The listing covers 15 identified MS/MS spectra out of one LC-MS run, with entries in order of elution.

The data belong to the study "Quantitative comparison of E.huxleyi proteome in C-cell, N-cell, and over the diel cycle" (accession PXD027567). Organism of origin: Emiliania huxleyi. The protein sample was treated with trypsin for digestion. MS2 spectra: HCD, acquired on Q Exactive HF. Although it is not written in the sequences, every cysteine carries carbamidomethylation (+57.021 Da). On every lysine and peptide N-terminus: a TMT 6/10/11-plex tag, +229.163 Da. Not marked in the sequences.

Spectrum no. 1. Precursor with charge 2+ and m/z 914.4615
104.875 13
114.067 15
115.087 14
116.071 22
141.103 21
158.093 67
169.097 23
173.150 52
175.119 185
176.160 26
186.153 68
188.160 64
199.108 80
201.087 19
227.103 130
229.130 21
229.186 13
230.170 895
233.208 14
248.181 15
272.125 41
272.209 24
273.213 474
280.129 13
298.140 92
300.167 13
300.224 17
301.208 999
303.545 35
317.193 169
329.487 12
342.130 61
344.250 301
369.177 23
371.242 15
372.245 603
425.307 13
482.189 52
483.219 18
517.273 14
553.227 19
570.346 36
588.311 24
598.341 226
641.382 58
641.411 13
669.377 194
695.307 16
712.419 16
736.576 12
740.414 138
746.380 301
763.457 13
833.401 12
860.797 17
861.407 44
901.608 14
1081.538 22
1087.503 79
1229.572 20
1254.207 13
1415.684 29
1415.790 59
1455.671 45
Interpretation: AAPEAAPEDGTAAEAAR isolated at M+1, probability 0.99
Marked peaks: 301.208 = b1; 230.170 = tag ion; 372.245 = b2; 273.213 = a1; 746.380 = y8; 344.250 = a2; 598.341 = b4; 669.377 = b5; 175.119 = y1; 317.193 = y3; 740.414 = b6; 227.103 = int(PE); 298.140 = int(APE); 199.108 = int(PE-CO); 1087.503 = y11; 158.093 = y1-NH3; 342.130 = int(PED); 641.382 = a5; 1455.671 = y15; 861.407 = y9; 272.125 = int(EAA); 570.346 = a4; 588.311 = y6; 169.097 = int(AP); 369.177 = int(APEA); 1081.538 = b9; 141.103 = int(AP-CO); 229.130 = y2-NH3; 1229.572 = y13; 201.087 = int(EA); 712.419 = a6; 517.273 = y5; 300.167 = y3-NH3; 280.129 = int(APE-H2O)

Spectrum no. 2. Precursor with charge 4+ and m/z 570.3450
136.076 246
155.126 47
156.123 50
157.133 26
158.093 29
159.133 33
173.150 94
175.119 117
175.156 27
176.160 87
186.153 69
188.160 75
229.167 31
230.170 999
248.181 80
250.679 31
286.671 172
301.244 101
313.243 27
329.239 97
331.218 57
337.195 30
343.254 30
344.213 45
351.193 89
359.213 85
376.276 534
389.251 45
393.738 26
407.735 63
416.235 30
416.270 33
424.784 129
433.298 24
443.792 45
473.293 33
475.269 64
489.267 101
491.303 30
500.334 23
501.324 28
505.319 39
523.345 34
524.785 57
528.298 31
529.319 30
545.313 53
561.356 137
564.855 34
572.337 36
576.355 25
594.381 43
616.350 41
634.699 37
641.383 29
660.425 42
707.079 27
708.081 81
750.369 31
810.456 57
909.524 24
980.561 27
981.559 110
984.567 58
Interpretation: EGLKLEEGDKDK isolated at M+1, probability 0.99
Marked peaks: 230.170 = tag ion; 376.276 = y1; 424.784 = y3(2+); 359.213 = b1; 331.218 = a1; 443.792 = b4(2+); 634.699 = b11(3+); 564.855 = b6(2+); 416.270 = y3-NH3(2+); 473.293 = y2-H2O; 491.303 = y2; 529.319 = b3; 416.235 = b2; 501.324 = a3; 500.334 = b5(2+)

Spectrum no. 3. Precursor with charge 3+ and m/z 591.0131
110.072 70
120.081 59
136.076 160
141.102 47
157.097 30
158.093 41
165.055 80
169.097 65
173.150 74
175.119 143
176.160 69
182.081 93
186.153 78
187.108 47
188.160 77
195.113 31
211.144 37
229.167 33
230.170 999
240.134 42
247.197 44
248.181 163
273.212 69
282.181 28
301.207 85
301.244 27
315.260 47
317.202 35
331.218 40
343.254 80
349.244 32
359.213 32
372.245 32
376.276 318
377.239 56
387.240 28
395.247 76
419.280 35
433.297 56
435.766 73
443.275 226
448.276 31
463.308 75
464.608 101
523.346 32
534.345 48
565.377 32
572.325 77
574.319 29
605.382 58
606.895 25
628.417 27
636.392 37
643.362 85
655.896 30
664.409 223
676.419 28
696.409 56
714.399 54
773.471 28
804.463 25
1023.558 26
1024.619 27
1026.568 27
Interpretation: AAAEAAVSPPAAASK isolated at M+1, probability 0.99
Marked peaks: 230.170 = tag ion; 376.276 = y1; 301.207 = b1; 643.362 = b5; 572.325 = b4; 463.308 = y2; 435.766 = y7(2+); 273.212 = a1; 605.382 = y4; 714.399 = b6; 534.345 = y3; 240.134 = int(PAA); 372.245 = b2; 387.240 = y6(2+); 773.471 = y6; 676.419 = y5

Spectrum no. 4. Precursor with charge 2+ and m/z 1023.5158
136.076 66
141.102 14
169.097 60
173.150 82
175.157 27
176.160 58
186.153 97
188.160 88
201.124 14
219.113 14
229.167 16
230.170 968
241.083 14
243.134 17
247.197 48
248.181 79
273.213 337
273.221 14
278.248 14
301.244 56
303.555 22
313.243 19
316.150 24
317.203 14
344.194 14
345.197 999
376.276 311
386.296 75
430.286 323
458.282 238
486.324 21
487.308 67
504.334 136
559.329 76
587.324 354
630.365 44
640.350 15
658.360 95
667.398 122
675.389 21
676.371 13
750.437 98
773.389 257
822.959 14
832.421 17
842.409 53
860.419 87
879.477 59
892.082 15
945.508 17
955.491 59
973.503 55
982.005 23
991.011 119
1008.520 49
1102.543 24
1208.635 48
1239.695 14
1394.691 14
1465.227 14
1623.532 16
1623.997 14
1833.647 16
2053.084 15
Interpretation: DIEADSLEEM[Oxidation]YQK isolated at M+1, probability 0.99
Marked peaks: 345.197 = b1; 230.170 = tag ion; 587.324 = b3; 430.286 = a2; 376.276 = y1; 773.389 = b5; 458.282 = b2; 504.334 = y2; 667.398 = y3; 991.011 = precursor-CH4SO(2+); 750.437 = y4-CH4SO; 658.360 = b4; 860.419 = b6; 559.329 = a3; 487.308 = y2-NH3; 136.076 = imm(Y); 879.477 = y5-CH4SO; 955.491 = b7-H2O; 973.503 = b7; 842.409 = b6-H2O; 1008.520 = y6-CH4SO; 1208.635 = y8-CH4SO; 630.365 = a4; 316.150 = int(DSL); 1102.543 = b8; 486.324 = y2-H2O; 243.134 = int(IE); 945.508 = a7; 832.421 = a6; 640.350 = b4-H2O; 1394.691 = y10-CH4SO; 201.124 = int(SL); 317.203 = a1

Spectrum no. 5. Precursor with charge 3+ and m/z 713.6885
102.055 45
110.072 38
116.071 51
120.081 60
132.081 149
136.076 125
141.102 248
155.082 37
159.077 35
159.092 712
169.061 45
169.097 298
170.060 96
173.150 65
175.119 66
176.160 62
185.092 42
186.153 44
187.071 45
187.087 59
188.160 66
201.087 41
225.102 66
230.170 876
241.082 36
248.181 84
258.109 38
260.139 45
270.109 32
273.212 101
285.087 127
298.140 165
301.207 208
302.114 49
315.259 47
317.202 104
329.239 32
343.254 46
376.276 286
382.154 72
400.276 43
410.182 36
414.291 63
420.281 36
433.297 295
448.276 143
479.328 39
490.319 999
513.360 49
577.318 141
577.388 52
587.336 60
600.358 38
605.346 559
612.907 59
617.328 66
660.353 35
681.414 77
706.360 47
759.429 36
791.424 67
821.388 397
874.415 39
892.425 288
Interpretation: AFEEDAPAEGTWDGGK isolated at M+1, probability 0.99
Marked peaks: 490.319 = y3; 230.170 = tag ion; 159.092 = imm(W); 605.346 = y4; 821.388 = b5; 169.097 = int(AP); 433.297 = y2; 892.425 = b6; 376.276 = y1; 141.102 = int(AP-CO); 301.207 = b1; 298.140 = int(PAE); 448.276 = b2; 577.318 = b3; 273.212 = a1; 791.424 = y5; 120.081 = imm(F); 587.336 = y4-H2O; 302.114 = int(WD); 706.360 = b4; 187.071 = int(DA); 102.055 = imm(E); 201.087 = int(AE); 874.415 = b6-H2O; 258.109 = int(AEG); 420.281 = a2; 159.077 = int(GT)

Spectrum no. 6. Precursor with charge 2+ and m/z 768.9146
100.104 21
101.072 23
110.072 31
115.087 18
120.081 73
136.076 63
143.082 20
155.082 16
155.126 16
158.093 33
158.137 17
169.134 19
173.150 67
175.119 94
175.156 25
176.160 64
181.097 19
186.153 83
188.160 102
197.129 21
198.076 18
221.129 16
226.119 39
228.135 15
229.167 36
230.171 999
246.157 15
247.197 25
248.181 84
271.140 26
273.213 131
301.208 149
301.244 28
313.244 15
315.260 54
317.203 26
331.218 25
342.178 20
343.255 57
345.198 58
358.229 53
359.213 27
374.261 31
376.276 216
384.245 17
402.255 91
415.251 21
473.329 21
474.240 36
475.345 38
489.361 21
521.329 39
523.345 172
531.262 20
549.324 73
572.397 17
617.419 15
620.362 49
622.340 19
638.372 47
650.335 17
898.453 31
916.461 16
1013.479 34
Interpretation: ATFAYDDFK isolated at M+1, probability 0.99
Marked peaks: 230.171 = tag ion; 376.276 = y1; 523.345 = y2; 301.208 = b1; 273.213 = a1; 402.255 = b2; 120.081 = imm(F); 549.324 = b3; 136.076 = imm(Y); 620.362 = b4; 638.372 = y3; 521.329 = a3; 1013.479 = b7; 898.453 = b6; 374.261 = a2; 384.245 = b2-H2O; 916.461 = y5

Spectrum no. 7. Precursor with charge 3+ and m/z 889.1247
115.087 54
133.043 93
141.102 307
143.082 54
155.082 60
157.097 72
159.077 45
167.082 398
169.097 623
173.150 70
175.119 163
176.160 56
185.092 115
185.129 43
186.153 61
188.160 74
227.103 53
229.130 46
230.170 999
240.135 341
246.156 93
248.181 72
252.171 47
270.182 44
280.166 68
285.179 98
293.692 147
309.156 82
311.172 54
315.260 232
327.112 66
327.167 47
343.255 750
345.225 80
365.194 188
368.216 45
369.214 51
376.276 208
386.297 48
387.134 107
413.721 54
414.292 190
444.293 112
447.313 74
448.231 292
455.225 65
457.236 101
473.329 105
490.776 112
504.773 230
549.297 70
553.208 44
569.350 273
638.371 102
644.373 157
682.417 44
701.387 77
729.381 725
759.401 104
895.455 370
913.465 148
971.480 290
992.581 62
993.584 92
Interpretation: IPECPSIAAAPAASQPDDAEVVAR isolated at M+1, probability 0.90
Marked peaks: 230.170 = tag ion; 343.255 = b1; 729.381 = b4; 895.455 = b6-H2O; 240.135 = int(AAP); 971.480 = y9; 569.350 = b3; 315.260 = a1; 175.119 = y1; 644.373 = y6; 913.465 = b6; 444.293 = y4; 387.134 = int(PEC); 759.401 = y7; 246.156 = y2; 133.043 = imm(C(cam)); 345.225 = y3; 701.387 = a4; 455.225 = int(PAASQ); 311.172 = int(AAAP); 369.214 = int(PSIA); 327.167 = int(PAAS); 229.130 = y2-NH3; 270.182 = int(VVA)

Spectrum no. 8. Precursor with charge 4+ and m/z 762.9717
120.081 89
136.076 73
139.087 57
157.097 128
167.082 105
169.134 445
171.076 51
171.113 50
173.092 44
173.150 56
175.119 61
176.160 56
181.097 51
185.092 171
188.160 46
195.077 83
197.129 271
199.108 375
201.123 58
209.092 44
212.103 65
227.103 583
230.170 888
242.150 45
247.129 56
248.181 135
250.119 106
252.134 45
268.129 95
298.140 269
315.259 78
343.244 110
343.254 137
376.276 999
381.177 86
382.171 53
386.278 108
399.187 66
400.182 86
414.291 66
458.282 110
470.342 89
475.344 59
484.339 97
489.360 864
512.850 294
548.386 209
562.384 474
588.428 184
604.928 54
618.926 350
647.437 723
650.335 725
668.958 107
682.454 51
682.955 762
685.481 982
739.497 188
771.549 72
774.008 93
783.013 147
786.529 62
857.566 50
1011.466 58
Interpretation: IAKPVGVIGALSPSTNPEATPVIK isolated at M+2, probability 0.99
Marked peaks: 376.276 = y1; 685.481 = y4; 230.170 = tag ion; 489.360 = y2; 682.955 = b10(2+); 647.437 = b9(2+); 227.103 = int(PE); 562.384 = b7(2+); 169.134 = int(PV-CO); 199.108 = int(TP); 618.926 = b8(2+); 512.850 = b6(2+); 197.129 = int(PV); 298.140 = int(PEA); 739.497 = b11(2+); 588.428 = y3; 185.092 = int(SP); 783.013 = b12(2+); 343.254 = b1; 157.097 = int(VG); 343.244 = y4(2+); 386.278 = b3(2+); 167.082 = int(SP-H2O); 484.339 = b5(2+); 774.008 = b12-H2O(2+); 400.182 = int(PSTN); 315.259 = a1; 771.549 = b3; 414.291 = b2; 399.187 = int(PEAT); 212.103 = int(NP); 786.529 = y5; 201.123 = int(LS); 181.097 = int(TP-H2O); 857.566 = y6; 171.113 = int(IG); 242.150 = int(IGA); 173.092 = int(AT); 209.092 = int(PE-H2O)

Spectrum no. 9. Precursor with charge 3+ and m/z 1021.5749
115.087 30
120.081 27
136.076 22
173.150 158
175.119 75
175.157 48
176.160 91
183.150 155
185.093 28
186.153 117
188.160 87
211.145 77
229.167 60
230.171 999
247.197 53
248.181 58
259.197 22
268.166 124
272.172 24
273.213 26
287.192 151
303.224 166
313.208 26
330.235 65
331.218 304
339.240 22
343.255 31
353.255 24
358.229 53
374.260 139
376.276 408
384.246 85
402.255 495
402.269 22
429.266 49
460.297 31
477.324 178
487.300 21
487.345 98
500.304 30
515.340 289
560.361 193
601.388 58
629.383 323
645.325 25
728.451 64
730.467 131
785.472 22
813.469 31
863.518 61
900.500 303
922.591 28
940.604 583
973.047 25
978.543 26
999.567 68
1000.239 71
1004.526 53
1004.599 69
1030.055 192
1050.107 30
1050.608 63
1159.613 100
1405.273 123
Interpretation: TAINVGDVGTTRPLGVYDPLGLM[Oxidation]TK, probability 0.85 or none of these, probability 0.15
Marked peaks: 230.171 = tag ion; 940.604 = y7-CH4SO; 402.255 = b2; 376.276 = y1; 629.383 = b4; 331.218 = b1; 900.500 = b7; 515.340 = b3; 560.361 = y3-CH4SO; 1030.055 = b18(2+); 477.324 = y2; 303.224 = a1; 183.150 = int(PL-CO); 374.260 = a2; 730.467 = y5-CH4SO; 268.166 = int(PLG); 1159.613 = y20-NH3(2+); 487.345 = a3; 384.246 = b2-H2O; 211.145 = int(PL); 1000.239 = precursor-CH4SO(3+); 1004.599 = y7; 999.567 = b8; 728.451 = b5; 601.388 = a4; 460.297 = y2-NH3; 645.325 = int(PLGVYD); 785.472 = b6; 136.076 = imm(Y)

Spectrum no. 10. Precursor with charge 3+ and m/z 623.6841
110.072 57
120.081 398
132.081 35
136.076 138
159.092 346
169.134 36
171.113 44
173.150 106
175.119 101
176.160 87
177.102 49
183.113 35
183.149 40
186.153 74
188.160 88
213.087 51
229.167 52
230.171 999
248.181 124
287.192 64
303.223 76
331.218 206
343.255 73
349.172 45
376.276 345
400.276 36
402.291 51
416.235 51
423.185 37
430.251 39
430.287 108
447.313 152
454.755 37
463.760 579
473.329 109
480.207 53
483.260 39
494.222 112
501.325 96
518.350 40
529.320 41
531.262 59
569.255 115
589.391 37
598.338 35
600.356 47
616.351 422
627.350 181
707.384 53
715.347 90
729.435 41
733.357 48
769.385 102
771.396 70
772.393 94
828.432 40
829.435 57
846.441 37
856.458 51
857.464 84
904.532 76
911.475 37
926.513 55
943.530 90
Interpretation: TVADLVDGLSAEAK + a sodium ion in place of a proton (+21.982 Da) (site open), probability 0.90
Marked peaks: 230.171 = tag ion; 463.760 = y7(2+); 616.351 = b4; 376.276 = y1; 331.218 = b1; 627.350 = y10(2+); 447.313 = y2; 473.329 = a3; 430.287 = b2; 501.325 = b3; 943.530 = b7; 303.223 = a1; 926.513 = y7; 402.291 = a2; 729.435 = b5; 423.185 = int(LSAE[Cation:Na]); 454.755 = y7-H2O(2+); 598.338 = y3

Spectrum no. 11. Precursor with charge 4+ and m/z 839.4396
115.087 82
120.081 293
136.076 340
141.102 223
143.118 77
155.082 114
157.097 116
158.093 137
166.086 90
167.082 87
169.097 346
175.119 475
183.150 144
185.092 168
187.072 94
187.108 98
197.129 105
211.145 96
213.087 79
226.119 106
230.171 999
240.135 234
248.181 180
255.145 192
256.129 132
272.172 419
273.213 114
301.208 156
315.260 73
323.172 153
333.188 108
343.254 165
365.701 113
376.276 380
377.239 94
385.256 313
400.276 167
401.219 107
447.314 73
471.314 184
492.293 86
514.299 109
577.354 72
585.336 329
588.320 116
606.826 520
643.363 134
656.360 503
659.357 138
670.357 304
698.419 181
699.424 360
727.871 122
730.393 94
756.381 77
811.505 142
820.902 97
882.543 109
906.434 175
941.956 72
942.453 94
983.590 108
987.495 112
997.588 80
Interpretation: AASEAAAADAM[Oxidation]VVDGEGGGAVSPAATALLAELPR, probability 0.90
Marked peaks: 230.171 = tag ion; 175.119 = y1; 272.172 = y2; 585.336 = y5; 385.256 = y3; 240.135 = int(PAA); 255.145 = y2-NH3; 698.419 = y6; 301.208 = b1; 811.505 = y7; 659.357 = b5; 158.093 = y1-NH3; 256.129 = int(SPA); 588.320 = b4; 273.213 = a1; 987.495 = b9; 514.299 = y4; 882.543 = y8; 983.590 = y9; 730.393 = b6

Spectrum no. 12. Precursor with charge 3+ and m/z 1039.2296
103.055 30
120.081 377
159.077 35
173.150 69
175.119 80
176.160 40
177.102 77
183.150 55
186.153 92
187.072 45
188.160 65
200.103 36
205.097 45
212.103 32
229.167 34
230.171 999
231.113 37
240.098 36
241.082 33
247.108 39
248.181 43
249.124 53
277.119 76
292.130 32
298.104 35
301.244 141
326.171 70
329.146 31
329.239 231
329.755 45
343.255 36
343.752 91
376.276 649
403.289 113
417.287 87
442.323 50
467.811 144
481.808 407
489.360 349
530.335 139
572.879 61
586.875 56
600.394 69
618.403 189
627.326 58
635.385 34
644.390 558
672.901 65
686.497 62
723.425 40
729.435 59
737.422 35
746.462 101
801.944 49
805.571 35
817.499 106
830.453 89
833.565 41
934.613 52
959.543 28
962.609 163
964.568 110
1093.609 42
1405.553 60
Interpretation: VKFEPLDGEEGASGFEFAQEIK isolated at M+1, probability 0.99
Marked peaks: 230.171 = tag ion; 376.276 = y1; 644.390 = b7(2+); 481.808 = b4(2+); 120.081 = imm(F); 489.360 = y2; 329.239 = b1; 618.403 = y3; 962.609 = b4; 301.244 = a1; 530.335 = b5(2+); 964.568 = y6; 817.499 = y5; 746.462 = y4; 343.752 = b2(2+); 830.453 = b11(2+); 417.287 = b3(2+); 177.102 = int(GF-CO); 277.119 = int(FE); 326.171 = int(PLD); 600.394 = y3-H2O; 672.901 = b8(2+); 686.497 = b2; 729.435 = y4-NH3; 586.875 = b6(2+); 249.124 = int(FE-CO); 934.613 = a4; 801.944 = b10(2+); 205.097 = int(GF); 187.072 = int(GE); 1093.609 = y7; 833.565 = b3; 200.103 = int(AQ); 159.077 = int(AS); 805.571 = a3; 737.422 = b9(2+); 635.385 = b7-H2O(2+); 292.130 = int(SGF); 329.146 = int(AQE)

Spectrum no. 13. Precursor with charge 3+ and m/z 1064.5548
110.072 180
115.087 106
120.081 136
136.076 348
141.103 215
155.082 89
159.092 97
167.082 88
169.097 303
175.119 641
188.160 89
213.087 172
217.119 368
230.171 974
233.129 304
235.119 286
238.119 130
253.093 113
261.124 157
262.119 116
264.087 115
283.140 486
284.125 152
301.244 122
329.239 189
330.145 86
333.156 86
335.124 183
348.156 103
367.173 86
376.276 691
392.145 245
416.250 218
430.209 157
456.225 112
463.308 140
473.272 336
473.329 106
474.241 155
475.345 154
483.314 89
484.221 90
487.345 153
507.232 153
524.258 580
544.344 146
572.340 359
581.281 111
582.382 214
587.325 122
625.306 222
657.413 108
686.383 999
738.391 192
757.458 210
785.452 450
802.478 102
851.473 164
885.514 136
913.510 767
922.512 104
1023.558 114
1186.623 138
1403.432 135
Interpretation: WGVNVQPYSGSPANFAVYTALLTPHDR isolated at M+2, probability 0.99
Marked peaks: 686.383 = b4; 230.171 = tag ion; 913.510 = b6; 175.119 = y1; 524.258 = y4; 283.140 = int(PAN); 785.452 = b5; 572.340 = b3; 136.076 = imm(Y); 473.272 = b2; 233.129 = int(PY-CO); 169.097 = int(PA); 235.119 = int(PH); 625.306 = y5; 416.250 = b1; 141.103 = int(PA-CO); 757.458 = a5; 738.391 = y6; 110.072 = imm(H); 851.473 = y7; 430.209 = int(PANF); 261.124 = int(PY); 507.232 = y4-NH3; 544.344 = a3; 1186.623 = y10; 120.081 = imm(F); 885.514 = a6; 262.119 = int(NF); 1023.558 = y9; 253.093 = int(HD); 922.512 = y8; 348.156 = int(PYS); 159.092 = imm(W); 333.156 = int(ANF); 330.145 = int(PYS-H2O)

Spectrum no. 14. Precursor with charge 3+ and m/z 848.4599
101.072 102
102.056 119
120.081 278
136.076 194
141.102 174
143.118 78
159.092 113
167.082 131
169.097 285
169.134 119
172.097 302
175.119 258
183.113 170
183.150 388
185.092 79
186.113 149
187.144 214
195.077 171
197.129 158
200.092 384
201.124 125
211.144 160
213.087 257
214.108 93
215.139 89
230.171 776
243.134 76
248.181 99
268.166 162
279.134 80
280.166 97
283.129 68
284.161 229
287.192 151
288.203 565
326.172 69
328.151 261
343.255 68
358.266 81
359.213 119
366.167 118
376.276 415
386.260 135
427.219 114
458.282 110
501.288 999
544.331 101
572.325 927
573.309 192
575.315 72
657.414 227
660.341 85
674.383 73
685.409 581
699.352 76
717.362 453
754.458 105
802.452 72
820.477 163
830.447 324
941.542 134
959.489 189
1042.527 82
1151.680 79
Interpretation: EVDSGLETLSMPLPAVVTADLR isolated at M+1, probability 0.99
Marked peaks: 230.171 = tag ion; 288.203 = y2; 717.362 = b5; 830.447 = b6; 175.119 = y1; 573.309 = b3; 959.489 = b7; 268.166 = int(PAV); 941.542 = y9; 359.213 = b1; 102.056 = imm(E); 458.282 = b2; 660.341 = b4; 1042.527 = b8-H2O; 1151.680 = y11; 699.352 = b5-H2O; 674.383 = y6; 575.315 = y5; 802.452 = a6

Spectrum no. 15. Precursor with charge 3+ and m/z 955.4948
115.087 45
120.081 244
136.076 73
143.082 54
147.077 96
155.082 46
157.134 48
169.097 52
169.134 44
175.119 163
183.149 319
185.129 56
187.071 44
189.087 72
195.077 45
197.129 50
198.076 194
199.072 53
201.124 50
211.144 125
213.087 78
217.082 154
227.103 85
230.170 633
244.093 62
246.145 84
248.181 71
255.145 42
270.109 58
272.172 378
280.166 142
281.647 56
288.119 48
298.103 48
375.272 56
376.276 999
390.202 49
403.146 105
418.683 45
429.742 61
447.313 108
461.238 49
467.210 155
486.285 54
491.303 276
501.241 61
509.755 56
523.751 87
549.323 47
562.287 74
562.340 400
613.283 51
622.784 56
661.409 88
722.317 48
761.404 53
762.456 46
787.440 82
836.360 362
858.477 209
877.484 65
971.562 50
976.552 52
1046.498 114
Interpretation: CATCNPISEADLAAALVDTVADK isolated at M+1, probability 0.99
Marked peaks: 376.276 = y1; 230.170 = tag ion; 562.340 = y3; 836.360 = b5; 491.303 = y2; 1046.498 = b7; 403.146 = int(SEAD); 661.409 = y4; 562.287 = b3; 877.484 = y6; 270.109 = int(SEA-H2O); 976.552 = y7; 613.283 = int(PISEAD); 461.238 = b2; 390.202 = b1; 722.317 = b4; 288.119 = int(SEA); 762.456 = y5